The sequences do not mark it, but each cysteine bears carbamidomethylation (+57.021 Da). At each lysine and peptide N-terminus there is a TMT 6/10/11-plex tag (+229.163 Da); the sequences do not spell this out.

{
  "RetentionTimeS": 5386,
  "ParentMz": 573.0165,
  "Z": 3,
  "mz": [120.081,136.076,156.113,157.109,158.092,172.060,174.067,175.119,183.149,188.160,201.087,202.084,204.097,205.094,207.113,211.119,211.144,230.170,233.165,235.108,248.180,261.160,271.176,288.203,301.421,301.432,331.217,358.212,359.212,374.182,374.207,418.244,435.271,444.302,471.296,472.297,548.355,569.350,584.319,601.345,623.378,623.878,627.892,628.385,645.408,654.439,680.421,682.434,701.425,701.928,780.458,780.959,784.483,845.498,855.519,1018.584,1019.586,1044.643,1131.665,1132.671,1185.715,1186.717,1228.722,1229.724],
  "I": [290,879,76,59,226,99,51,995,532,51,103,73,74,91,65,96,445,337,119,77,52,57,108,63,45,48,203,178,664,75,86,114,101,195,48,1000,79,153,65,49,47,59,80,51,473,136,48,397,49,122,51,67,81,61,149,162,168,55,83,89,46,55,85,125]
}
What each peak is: 120.081 = F immonium, 136.076 = Y immonium, 157.109 = y1-H2O, 158.092 = y1-NH3, 175.119 = y1, 183.149 = internal LP-CO, 207.113 = internal YA-CO, 211.144 = internal LP, 230.170 = intact tag, 233.165 = internal IF-CO, 235.108 = internal YA, 261.160 = internal IF, 271.176 = y2-NH3, 288.203 = y2, 331.217 = a1, 358.212 = internal PIF, 359.212 = b1, 374.207 = internal PLY, 418.244 = y3-NH3, 435.271 = y3, 444.302 = a2, 471.296 = internal PIFL, 472.297 = b2, 548.355 = y4, 569.350 = b3, 601.345 = internal PLYAR, 623.378 = y10(2+), 623.878 = y10(2+) iso1, 628.385 = y5-NH3, 645.408 = y5, 654.439 = a4, 682.434 = b4, 784.483 = y6-NH3, 845.498 = b5, 855.519 = y7-NH3, 1018.584 = y8-NH3, 1019.586 = y8-NH3 iso1, 1131.665 = y9-NH3, 1132.671 = y9-NH3 iso1, 1228.722 = y10-NH3, 1229.724 = y10-NH3 iso1
Top candidate: ELPLYARPIFLR
Reliability: secure
Theoretical neutral mass: 1716.0290 Da | Precursor error: -0.7 ppm | Cleavages seen: 10 of 11 | Protein: Long-chain fatty acid transport protein 4 (Slc27a4, Q91VE0) | Measured neutral mass: 1716.028 Da | Residues the ladder does not order: A6-R7

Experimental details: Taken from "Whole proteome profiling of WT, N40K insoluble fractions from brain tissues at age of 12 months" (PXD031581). Sample species: Mus musculus. Sample details: run type: fraction series; material: hippocampus; time: 12 months of age; extract: RIPA-insoluble fraction (8 M urea, 2% SDS); tmt mix: wild type and N40K transgenic; fraction: 30. The proteins had been digested by trypsin. The peptide ions were fragmented by HCD; the mass spectrometer was Q Exactive HF.